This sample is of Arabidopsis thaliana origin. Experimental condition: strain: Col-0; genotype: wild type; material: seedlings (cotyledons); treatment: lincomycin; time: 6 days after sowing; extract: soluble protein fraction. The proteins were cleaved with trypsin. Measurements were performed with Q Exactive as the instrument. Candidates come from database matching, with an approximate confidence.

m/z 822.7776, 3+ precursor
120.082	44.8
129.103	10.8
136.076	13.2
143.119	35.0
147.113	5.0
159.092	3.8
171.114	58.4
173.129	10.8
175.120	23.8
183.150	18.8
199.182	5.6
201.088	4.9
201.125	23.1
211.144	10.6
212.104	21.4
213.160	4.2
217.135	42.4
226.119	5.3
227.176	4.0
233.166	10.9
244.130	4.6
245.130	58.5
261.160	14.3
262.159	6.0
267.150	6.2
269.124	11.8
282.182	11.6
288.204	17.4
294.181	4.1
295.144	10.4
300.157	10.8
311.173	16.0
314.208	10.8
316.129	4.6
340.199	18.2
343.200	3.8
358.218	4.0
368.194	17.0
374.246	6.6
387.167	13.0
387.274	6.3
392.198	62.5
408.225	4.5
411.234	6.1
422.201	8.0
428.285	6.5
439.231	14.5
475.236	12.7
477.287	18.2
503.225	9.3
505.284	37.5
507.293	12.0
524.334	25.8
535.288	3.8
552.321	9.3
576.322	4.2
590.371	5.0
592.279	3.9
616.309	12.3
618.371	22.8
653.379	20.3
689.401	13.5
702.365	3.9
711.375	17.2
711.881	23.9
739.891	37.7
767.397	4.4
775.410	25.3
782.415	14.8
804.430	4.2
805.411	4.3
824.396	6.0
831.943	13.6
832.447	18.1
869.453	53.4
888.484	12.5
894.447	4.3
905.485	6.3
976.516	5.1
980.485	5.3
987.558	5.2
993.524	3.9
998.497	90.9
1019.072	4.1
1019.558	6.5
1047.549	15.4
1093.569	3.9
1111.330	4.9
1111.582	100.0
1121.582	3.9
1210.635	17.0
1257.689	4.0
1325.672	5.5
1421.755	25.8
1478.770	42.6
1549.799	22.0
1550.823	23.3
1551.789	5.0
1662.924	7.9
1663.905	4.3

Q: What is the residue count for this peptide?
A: Residues: 22.

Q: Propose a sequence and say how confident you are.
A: VAEPFFLLAGPNVIESEEHVLR
Match confidence: 0.99

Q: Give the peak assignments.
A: 175.120 [y1], 288.204 [y2], 387.274 [y3], 524.334 [y4], 653.379 [y5], 782.415 [y6], 869.453 [y7], 998.497 [y8], 1111.582 [y9], 1210.635 [y10], 1421.755 [y12], 711.375 [y12^2], 1478.770 [y13], 739.891 [y13^2], 1549.799 [y14], 775.410 [y14^2], 831.943 [y15^2], 888.484 [y16^2], 171.114 [b2], 300.157 [b3], 804.430 [b7], 980.485 [y8-H2O], 1093.569 [y9-H2O], 702.365 [y12-H2O^2], 143.119 [a2], 199.182 [internal LL-CO], 201.088 [internal AE], 212.104 [internal PN], 213.160 [internal VI], 217.135 [internal PF-CO], 226.119 [internal AGP], 227.176 [internal LL], 233.166 [internal FL-CO], 245.130 [internal PF], 261.160 [internal FL], 267.150 [internal FF-CO], 269.124 [internal GPN], 295.144 [internal FF], 311.173 [internal PNV], 368.194 [internal GPNV], 374.246 [internal FLL], 392.198 [internal PFF], 505.284 [internal PFFL], 618.371 [internal PFFLL], 120.082 [imm(F)], 711.881 [y12^2 13C], 832.447 [y15^2 13C]

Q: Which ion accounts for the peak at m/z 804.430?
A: Peak m/z 804.430 -> b7: the first 7 residues (VAEPFFL), charge 1+.

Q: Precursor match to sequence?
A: Calculated m/z 822.7724 implies an error of +6.3 ppm.

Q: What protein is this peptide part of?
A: 2-dehydro-3-deoxyphosphooctonate aldolase 2 (KDSA2, Q6NQL4), residues 14 to 35; number of other genes with the same peptide: 3.

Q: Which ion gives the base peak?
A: The signal at m/z 1111.582 corresponds to y9, namely the last 9 residues (IESEEHVLR), charge 1+.